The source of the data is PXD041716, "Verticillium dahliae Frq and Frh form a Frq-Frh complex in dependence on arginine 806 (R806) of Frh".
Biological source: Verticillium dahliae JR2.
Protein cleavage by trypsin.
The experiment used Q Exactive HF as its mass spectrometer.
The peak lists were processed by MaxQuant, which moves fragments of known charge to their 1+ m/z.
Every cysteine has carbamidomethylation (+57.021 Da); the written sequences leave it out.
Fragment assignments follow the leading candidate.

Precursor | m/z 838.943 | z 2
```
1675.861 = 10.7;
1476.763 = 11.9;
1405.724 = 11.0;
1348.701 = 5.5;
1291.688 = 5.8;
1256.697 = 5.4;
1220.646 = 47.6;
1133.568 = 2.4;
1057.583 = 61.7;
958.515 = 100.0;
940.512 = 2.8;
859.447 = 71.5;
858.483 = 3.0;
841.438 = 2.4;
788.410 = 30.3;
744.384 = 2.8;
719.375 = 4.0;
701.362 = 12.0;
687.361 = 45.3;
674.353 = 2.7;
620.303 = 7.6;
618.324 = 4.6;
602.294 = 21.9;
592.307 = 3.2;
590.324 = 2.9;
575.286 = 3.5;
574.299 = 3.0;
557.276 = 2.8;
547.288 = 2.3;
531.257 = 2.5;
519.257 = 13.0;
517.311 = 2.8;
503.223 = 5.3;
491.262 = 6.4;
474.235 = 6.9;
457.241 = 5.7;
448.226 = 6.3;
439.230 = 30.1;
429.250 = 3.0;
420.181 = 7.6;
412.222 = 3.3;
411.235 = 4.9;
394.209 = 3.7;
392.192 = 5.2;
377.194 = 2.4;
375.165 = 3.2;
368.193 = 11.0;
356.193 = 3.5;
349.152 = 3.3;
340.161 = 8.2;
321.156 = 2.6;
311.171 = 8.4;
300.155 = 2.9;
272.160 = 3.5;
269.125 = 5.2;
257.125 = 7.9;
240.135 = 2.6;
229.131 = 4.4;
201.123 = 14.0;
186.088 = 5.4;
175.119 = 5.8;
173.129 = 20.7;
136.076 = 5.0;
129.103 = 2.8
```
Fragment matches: 175.119 -> y1+ +R | 377.194 -> y3+ +AM | 687.361 -> y7+ | 788.410 -> y8+ +T | 859.447 -> y9+ +A | 958.515 -> y10+ +V | 1057.583 -> y11+ +V | 1220.646 -> y12+ +Y | 1291.688 -> y13+ +A | 1348.701 -> y14+ +G | 1405.724 -> y15+ +G | 1476.763 -> y16+ +A | 201.123 -> b2+ +TV | 272.160 -> b3+ +A | 457.241 -> b6+ +GGA | 620.303 -> b7+ +Y | 719.375 -> b8+ +V | 841.438 -> y9-H2O+ | 940.512 -> y10-H2O+ | 311.171 -> b4-H2O+ | 368.193 -> b5-H2O+ | 439.230 -> b6-H2O+ | 602.294 -> b7-H2O+ | 701.362 -> b8-H2O+ | 173.129 -> a2+ | 592.307 -> a7+ | 186.088 -> internal AGG | 240.135 -> internal PAA | 257.125 -> internal AGGA | 349.152 -> internal GGAY | 136.076 -> Y immonium
Best candidate: TVAGGAYVVATPAAAAMR
Reliability: secure, 99%
Molecular formula: C73H121N21O22S; Calculated monoisotopic mass: 1675.8716 Da; Explained intensity: 79%; Bonds covered: 12 of 17; Protein match: 60S ribosomal protein L43 (BJF96_g9967, A0A2J8BPJ5); Location: 63-80; Species: Verticillium dahliae; Observed mass: 1675.871 Da